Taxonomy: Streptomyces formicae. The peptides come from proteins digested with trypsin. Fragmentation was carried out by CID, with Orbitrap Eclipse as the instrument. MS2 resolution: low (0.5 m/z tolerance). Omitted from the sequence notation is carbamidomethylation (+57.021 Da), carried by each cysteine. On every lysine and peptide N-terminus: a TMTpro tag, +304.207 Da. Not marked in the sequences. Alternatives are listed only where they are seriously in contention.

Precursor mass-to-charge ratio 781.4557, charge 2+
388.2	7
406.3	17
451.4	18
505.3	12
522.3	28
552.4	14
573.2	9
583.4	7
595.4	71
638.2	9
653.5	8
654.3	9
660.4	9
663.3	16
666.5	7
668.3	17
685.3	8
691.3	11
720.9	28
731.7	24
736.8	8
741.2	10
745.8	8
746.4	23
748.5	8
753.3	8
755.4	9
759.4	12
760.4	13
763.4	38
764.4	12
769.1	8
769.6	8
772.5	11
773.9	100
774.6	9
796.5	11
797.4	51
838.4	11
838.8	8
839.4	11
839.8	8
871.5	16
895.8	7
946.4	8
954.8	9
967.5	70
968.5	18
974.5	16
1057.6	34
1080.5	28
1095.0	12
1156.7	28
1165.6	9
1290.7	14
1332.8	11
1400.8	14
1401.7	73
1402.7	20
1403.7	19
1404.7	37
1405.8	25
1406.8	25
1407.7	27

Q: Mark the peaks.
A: 595.4: y5, 871.5: y7 +FE, 1057.6: y8 +W, 1156.7: y9 +V, 406.3: b1 +T, 505.3: b2 +V, 691.3: b3 +W, 838.4: b4 +F, 967.5: b5 +E, 1080.5: b6 +L, 1290.7: b8 +PL, 772.5: precursor-H2O++, 968.5: b5 isotope

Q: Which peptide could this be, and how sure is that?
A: TVWFELPLPR
Reliability: 99%

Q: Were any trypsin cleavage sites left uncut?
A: Zero.

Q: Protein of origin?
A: PAS domain-containing protein (KY5_6797, A0A291QK52), residues 817 to 826.